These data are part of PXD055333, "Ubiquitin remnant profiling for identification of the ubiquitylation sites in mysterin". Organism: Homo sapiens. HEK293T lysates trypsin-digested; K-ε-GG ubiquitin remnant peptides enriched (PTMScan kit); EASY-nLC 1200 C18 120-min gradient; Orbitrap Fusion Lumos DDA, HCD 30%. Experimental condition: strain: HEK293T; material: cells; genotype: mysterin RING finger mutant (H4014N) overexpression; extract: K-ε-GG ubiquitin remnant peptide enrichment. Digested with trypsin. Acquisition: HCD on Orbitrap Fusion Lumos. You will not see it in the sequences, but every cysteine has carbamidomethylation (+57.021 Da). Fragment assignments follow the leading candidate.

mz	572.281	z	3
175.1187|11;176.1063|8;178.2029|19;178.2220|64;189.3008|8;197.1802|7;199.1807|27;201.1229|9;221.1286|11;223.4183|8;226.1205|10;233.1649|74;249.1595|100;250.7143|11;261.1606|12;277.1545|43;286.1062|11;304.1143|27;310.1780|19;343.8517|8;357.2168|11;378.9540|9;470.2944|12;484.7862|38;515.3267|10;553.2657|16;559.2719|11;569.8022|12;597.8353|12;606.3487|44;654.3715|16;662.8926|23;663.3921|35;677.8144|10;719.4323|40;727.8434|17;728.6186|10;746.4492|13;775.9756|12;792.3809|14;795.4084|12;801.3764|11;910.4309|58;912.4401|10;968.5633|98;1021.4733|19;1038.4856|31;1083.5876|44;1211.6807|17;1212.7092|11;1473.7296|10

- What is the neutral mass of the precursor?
  It is 1713.821 Da, since (m/z − 1.00728) × 3 gives that value.

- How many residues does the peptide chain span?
  Number of residues: 13.

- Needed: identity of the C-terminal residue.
  K = lysine.

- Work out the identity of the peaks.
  {"a2": 233.16, "b2": 261.16, "int(TSD-18)": 286.11, "int(TSD)": 304.11, "y2": 310.18, "y4": 553.27, "y11^2": 727.84, "y12-18^2": 792.38, "y5": 795.41, "y12^2": 801.38, "y6": 910.43, "y7-17": 1021.47, "y7": 1038.49}

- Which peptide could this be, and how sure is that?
  1) LFTSDLQDK[GG]NEYK (99%)